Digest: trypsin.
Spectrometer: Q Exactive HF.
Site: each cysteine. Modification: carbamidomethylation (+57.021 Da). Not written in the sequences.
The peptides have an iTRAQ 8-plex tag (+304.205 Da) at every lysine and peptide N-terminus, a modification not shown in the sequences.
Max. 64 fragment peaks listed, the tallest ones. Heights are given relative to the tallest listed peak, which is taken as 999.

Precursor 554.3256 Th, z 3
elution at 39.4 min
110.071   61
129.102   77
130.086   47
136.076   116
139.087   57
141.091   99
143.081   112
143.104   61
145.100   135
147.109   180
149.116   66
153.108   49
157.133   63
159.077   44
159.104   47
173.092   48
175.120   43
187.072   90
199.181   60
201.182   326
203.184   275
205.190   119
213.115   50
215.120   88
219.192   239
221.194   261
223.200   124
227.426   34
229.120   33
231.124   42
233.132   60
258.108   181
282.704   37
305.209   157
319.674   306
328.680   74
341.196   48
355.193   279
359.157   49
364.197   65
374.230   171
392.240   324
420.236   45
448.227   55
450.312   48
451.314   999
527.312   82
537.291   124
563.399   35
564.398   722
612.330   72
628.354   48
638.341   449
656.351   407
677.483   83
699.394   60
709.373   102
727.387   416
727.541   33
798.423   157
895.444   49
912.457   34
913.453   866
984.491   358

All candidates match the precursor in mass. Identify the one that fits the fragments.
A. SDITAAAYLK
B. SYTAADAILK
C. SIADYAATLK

Answer: B (SYTAADAILK).

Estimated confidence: firm
Fragment assignments: 136.076: imm. Y | 143.081: int(AA) | 159.077: int(AD-CO) | 173.092: int(TA) | 187.072: int(AD) | 258.108: int(AAD) | 282.704: y2^2+ | 305.209: whole tag | 392.240: b1 | 451.314: y1 | 527.312: a2 | 537.291: b2-H2O | 564.398: y2 | 628.354: a3 | 638.341: b3-H2O | 656.351: b3 | 677.483: y3 | 699.394: a4 | 709.373: b4-H2O | 727.387: b4 | 798.423: b5 | 895.444: b6-H2O | 913.453: b6 | 984.491: b7